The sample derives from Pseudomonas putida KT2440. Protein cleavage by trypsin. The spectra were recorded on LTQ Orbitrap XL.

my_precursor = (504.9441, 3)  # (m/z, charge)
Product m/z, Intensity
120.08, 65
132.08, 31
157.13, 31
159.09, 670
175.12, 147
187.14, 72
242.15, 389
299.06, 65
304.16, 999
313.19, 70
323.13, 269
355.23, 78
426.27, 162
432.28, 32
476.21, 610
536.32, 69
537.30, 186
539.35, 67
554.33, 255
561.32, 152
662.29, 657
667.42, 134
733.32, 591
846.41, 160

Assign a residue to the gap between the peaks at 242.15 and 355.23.
The two peaks differ by 113.08; this matches leucine or isoleucine (L/I), residue mass 113.08.

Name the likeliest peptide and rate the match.
QLLQALLAWGDER (0.99)

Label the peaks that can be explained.
175.12 y_1
304.16 y_2
476.21 y_4
662.29 y_5
733.32 y_6
846.41 y_7
242.15 b_2
355.23 b_3
554.33 b_5
323.13 y_5-NH3++
536.32 b_5-H2O
537.30 b_5-NH3
313.19 int. LQA
426.27 int. LLQA
159.09 immonium W

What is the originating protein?
N-formylglutamate deformylase (hutG, Q88D00), residues 252 to 264.